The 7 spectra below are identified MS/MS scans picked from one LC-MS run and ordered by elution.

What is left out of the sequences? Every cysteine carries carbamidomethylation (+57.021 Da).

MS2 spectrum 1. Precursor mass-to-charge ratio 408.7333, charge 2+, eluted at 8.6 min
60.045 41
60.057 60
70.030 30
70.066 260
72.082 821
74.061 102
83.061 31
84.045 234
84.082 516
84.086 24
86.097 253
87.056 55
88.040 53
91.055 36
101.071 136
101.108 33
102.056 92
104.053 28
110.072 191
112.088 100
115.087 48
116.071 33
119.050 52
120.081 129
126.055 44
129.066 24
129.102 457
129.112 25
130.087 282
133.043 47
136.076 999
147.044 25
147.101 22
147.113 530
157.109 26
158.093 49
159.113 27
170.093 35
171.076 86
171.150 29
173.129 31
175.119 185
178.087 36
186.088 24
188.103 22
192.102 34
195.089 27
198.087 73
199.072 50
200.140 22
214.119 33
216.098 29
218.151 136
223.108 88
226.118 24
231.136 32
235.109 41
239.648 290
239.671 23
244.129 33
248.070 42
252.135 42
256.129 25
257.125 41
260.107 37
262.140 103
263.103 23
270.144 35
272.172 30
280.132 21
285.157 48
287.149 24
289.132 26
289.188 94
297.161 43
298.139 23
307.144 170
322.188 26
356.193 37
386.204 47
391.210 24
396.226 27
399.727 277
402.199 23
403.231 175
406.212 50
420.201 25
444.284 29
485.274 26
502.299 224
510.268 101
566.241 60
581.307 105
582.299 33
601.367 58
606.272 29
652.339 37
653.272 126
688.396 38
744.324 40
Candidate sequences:
- QSVVNAAK [99%]
Elemental formula: C34H61N11O12
Share of listed intensity explained: 49%
Identified fragments: 72.082 (immonium V); 147.113 (y1); 84.082 (immonium K-17); 129.102 (y1-18); 130.087 (y1-17); 399.727 (precursor-18^2); 84.045 (immonium Q-17); 502.299 (y5); 403.231 (y4); 101.071 (a1); 218.151 (y2); 581.307 (b6-18); 510.268 (b5-18); 289.188 (y3); 198.087 (b2-18); 601.367 (y6); 87.056 (immonium N); 199.072 (b2-17); 285.157 (int(VNA)); 386.204 (y4-17); 60.045 (immonium S); 257.125 (int(NAA)); 688.396 (y7); 356.193 (int(VNAA)); 652.339 (b7-18); 101.108 (immonium K); 216.098 (b2); 396.226 (b4-18); 485.274 (y5-17); 298.139 (b3-17); 188.103 (a2); 200.140 (y2-18)

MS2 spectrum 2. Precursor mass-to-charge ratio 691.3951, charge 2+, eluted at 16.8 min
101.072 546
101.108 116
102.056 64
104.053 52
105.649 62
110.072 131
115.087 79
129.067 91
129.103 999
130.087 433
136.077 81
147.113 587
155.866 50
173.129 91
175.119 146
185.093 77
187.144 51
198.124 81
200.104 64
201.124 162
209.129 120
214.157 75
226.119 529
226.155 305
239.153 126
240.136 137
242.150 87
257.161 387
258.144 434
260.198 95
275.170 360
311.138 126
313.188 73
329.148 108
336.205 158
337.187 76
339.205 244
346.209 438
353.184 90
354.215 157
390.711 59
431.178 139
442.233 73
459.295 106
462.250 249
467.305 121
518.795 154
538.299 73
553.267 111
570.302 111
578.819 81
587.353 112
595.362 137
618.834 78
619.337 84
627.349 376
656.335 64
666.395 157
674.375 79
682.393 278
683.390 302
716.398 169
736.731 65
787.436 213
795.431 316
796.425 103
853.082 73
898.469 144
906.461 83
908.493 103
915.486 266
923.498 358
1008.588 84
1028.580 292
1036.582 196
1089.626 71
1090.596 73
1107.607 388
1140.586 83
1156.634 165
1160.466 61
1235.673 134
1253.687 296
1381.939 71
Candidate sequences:
- KPQIQAEQLAQK [99%]
Elemental formula: C60H104N18O19
Share of listed intensity explained: 81%
Identified fragments: 129.103 (y1-18); 147.113 (y1); 101.072 (immonium Q); 226.119 (int(PQ)); 346.209 (y3); 258.144 (y2-17); 130.087 (y1-17); 1107.607 (b10); 257.161 (y2-18); 627.349 (y11^2); 275.170 (y2); 923.498 (b8); 795.431 (b7); 226.155 (b2); 1253.687 (y11); 1028.580 (y9); 682.393 (precursor-18^2); 915.486 (y8); 462.250 (b8^2); 339.205 (int(PQI)); 787.436 (y7); 1036.582 (b9); 716.398 (y6); 1156.634 (y10); 336.205 (b3-18); 354.215 (b3); 666.395 (b6); 518.795 (b9^2); 898.469 (y8-17); 595.362 (b5); 1235.673 (b11); 311.138 (int(QAE-18)); 467.305 (b4); 209.129 (b2-17); 101.108 (a1); 587.353 (y5); 570.302 (y10-17^2); 329.148 (int(QAE)); 459.295 (y4); 242.150 (int(QI)); 1008.588 (a9); 619.337 (y11-17^2 iso1); 906.461 (b8-17); 198.124 (int(PQ-28)); 578.819 (y10^2); 618.834 (y11-17^2); 337.187 (b3-17); 214.157 (int(QI-28)); 442.233 (int(IQAE)); 1090.596 (b10-17); 313.188 (int(IQA)); 538.299 (int(PQIQA)); 1089.626 (b10-18); 200.104 (int(QA)); 102.056 (immonium E)

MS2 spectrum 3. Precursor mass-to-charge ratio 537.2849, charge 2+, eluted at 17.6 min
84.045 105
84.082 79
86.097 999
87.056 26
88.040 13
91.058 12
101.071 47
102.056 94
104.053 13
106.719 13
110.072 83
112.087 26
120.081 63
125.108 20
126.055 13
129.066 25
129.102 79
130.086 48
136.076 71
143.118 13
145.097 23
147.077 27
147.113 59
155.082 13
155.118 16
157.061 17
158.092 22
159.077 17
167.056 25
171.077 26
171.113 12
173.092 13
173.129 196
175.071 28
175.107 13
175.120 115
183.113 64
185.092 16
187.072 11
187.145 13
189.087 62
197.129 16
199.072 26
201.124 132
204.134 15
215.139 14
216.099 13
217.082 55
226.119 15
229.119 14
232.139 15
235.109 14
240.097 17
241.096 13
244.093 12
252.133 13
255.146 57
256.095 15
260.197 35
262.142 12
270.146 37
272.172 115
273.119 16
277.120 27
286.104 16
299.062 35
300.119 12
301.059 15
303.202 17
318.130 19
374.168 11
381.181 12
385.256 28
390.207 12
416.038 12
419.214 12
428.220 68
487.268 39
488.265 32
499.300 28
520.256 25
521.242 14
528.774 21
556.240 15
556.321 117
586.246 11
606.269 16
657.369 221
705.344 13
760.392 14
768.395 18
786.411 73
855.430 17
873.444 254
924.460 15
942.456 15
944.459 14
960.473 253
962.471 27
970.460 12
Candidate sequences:
- ISSETGNLPR [99%]
Elemental formula: C44H76N14O17
Share of listed intensity explained: 70%
Identified fragments: 86.097 (immonium L/I); 873.444 (y8); 960.473 (y9); 657.369 (y6); 173.129 (a2); 201.124 (b2); 556.321 (y5); 175.120 (y1); 272.172 (y2); 84.045 (immonium E-18); 102.056 (immonium E); 786.411 (y7); 428.220 (y8-18^2); 183.113 (b2-18); 189.087 (int(SE-28)); 255.146 (y2-17); 217.082 (int(SE)); 270.146 (b3-18); 385.256 (y3); 175.071 (int(SS)); 499.300 (y4); 147.077 (int(SS-28)); 199.072 (int(SE-18)); 87.056 (immonium N); 112.087 (immonium R-17); 158.092 (y1-17); 528.774 (precursor-17^2); 318.130 (int(SET)); 768.395 (y7-18); 157.061 (int(SS-18)); 159.077 (int(TG)); 855.430 (y8-18); 273.119 (int(TGN)); 942.456 (y9-18); 300.119 (int(SET-18))

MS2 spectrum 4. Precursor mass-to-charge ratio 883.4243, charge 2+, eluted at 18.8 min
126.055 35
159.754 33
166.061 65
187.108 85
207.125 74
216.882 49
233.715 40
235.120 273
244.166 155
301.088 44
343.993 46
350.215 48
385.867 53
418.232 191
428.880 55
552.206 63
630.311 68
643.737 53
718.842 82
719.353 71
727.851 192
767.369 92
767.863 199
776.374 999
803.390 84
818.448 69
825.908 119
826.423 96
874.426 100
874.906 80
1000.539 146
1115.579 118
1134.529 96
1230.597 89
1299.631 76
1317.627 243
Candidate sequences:
- DVPHSDDITRPDSSPK [99%]
Elemental formula: C73H116N22O29
Share of listed intensity explained: 79%
Identified fragments: 776.374 (y14^2); 235.120 (int(PH)); 1317.627 (y12); 767.863 (y14-17^2); 727.851 (y13^2); 418.232 (y4); 244.166 (y2); 1000.539 (y9); 825.908 (y15^2); 1115.579 (y10); 874.426 (precursor-18^2); 767.369 (y14-18^2); 1230.597 (y11); 187.108 (a2); 718.842 (y13-18^2); 874.906 (precursor-17^2); 1299.631 (y12-18); 207.125 (int(PH-28)); 630.311 (y6); 552.206 (int(PHSDD))

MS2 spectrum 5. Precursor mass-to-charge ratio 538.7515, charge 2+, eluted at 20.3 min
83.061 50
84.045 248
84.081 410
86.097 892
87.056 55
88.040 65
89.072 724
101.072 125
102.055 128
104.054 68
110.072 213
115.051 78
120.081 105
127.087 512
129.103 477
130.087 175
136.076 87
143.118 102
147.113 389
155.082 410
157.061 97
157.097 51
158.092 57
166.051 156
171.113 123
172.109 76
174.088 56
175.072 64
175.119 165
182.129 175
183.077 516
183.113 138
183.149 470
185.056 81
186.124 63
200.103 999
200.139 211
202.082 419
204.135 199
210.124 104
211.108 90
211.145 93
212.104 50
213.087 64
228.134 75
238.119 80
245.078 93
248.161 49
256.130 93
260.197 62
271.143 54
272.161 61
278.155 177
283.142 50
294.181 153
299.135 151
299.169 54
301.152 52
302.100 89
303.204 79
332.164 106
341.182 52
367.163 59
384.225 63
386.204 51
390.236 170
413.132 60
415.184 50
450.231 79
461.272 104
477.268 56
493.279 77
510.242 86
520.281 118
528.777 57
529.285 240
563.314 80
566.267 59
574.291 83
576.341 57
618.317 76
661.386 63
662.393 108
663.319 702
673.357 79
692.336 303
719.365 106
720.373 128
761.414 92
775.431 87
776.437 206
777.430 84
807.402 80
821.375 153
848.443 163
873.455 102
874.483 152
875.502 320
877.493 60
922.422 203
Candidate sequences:
- GPTEGDELMK [99%]
Elemental formula: C44H73N11O18S
Share of listed intensity explained: 33%
Identified fragments: 86.097 (immonium L/I); 127.087 (a2); 129.103 (y1-18); 84.081 (immonium K-17); 155.082 (b2); 147.113 (y1); 692.336 (y6); 84.045 (immonium E-18); 922.422 (y8); 278.155 (y2); 130.087 (y1-17); 821.375 (y7); 102.055 (immonium E); 520.281 (y4); 256.130 (b3); 302.100 (int(EGD)); 510.242 (y9^2); 238.119 (b3-18); 228.134 (a3); 104.054 (immonium M); 88.040 (immonium D); 367.163 (b4-18); 415.184 (int(GDEL))
Likely interfering peptide: AQVNSLASVGK (2+), giving 200.103 (b2); 204.135 (y2); 303.204 (y3); 390.236 (y4); 461.272 (y5); 661.386 (y7); 775.431 (y8)

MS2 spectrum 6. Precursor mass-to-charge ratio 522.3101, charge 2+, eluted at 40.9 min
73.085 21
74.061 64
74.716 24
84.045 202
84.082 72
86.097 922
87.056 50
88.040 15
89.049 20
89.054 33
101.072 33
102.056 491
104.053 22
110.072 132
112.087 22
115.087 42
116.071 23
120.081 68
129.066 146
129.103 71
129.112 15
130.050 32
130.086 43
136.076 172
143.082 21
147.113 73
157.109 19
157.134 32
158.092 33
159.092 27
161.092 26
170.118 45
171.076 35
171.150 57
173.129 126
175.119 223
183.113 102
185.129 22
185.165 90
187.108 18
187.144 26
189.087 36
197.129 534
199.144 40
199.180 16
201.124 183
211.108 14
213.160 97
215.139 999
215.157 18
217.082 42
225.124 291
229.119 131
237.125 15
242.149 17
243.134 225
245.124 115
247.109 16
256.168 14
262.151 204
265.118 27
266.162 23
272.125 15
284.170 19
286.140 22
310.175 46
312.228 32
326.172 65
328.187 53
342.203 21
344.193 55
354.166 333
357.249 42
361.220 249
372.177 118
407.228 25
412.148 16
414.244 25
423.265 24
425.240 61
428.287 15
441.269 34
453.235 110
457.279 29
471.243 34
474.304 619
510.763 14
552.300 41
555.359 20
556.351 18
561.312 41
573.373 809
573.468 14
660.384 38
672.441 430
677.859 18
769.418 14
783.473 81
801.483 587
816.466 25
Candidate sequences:
- EIEVVLVSR [99%]
Elemental formula: C46H82N12O15
Share of listed intensity explained: 74%
Identified fragments: 215.139 (a2); 86.097 (immonium L/I); 573.373 (y5); 474.304 (y4); 801.483 (y7); 102.056 (a1); 672.441 (y6); 354.166 (b3-18); 225.124 (b2-18); 361.220 (y3); 243.134 (b2); 175.119 (y1); 262.151 (y2); 84.045 (immonium E-18); 201.124 (int(EV-28)); 229.119 (int(EV)); 372.177 (b3); 245.124 (y2-17); 453.235 (b4-18); 213.160 (int(VL)); 185.165 (int(VL-28)); 783.473 (y7-18); 171.150 (int(VV-28)); 344.193 (y3-17); 328.187 (int(EVV)); 310.175 (int(EVV-18)); 552.300 (b5-18); 199.144 (int(VV)); 471.243 (b4); 441.269 (int(IEVV)); 158.092 (y1-17); 312.228 (int(VVL)); 457.279 (y4-17); 112.087 (immonium R-17); 342.203 (int(IEV)); 555.359 (y5-18); 157.109 (y1-18); 556.351 (y5-17); 187.108 (int(VS)); 211.108 (int(EV-18))

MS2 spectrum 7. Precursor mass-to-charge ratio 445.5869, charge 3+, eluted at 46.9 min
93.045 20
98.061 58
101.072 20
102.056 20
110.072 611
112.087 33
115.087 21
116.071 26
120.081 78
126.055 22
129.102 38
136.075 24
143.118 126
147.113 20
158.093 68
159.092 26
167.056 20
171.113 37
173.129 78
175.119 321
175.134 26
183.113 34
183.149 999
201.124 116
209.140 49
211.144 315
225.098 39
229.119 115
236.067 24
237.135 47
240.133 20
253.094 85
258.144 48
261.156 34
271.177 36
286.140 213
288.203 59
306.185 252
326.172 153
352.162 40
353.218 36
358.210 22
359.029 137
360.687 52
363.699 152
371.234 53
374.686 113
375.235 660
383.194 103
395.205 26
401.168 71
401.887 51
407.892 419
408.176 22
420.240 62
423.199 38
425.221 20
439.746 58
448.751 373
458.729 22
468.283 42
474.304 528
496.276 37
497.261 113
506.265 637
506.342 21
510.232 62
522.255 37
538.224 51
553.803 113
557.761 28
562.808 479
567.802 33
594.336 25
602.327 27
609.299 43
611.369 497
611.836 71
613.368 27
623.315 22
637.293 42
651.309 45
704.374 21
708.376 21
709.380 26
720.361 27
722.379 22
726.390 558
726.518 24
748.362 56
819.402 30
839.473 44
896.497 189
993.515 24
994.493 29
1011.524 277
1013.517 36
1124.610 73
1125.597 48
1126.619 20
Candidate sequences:
- LPLDGIDHVSIR [99%]
Elemental formula: C59H99N17O18
Share of listed intensity explained: 84%
Identified fragments: 183.149 (a2); 375.235 (y3); 506.265 (y9^2); 110.072 (immonium H); 726.390 (y6); 474.304 (y4); 611.369 (y5); 562.808 (y10^2); 407.892 (y11^3); 448.751 (y8^2); 175.119 (y1); 211.144 (b2); 1011.524 (y9); 306.185 (y5^2); 286.140 (int(LDG)); 896.497 (y8); 326.172 (int(PLD)); 363.699 (y6^2); 143.118 (int(GI-28)); 201.124 (int(SI)); 229.119 (int(LD)); 497.261 (y9-18^2); 553.803 (y10-18^2); 383.194 (int(PLDG)); 253.094 (int(DH)); 173.129 (int(SI-28)); 1124.610 (y10); 401.168 (int(DGID)); 158.093 (y1-17); 420.240 (y7^2); 288.203 (y2); 439.746 (y8-18^2); 209.140 (int(HV-28)); 237.135 (int(HV)); 839.473 (y7); 468.283 (a5); 352.162 (int(DHV)); 225.098 (int(DH-28)); 423.199 (int(GIDH)); 496.276 (b5); 171.113 (int(GI)); 271.177 (y2-17); 183.113 (int(SI-18)); 112.087 (immonium R-17); 994.493 (y9-17); 602.327 (y11-18^2); 594.336 (y5-17); 993.515 (y9-18); 358.210 (y3-17); 708.376 (y6-18)

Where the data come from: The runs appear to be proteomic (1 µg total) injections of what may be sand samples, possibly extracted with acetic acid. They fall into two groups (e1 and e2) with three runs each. Protease used: trypsin. Fragmentation by HCD.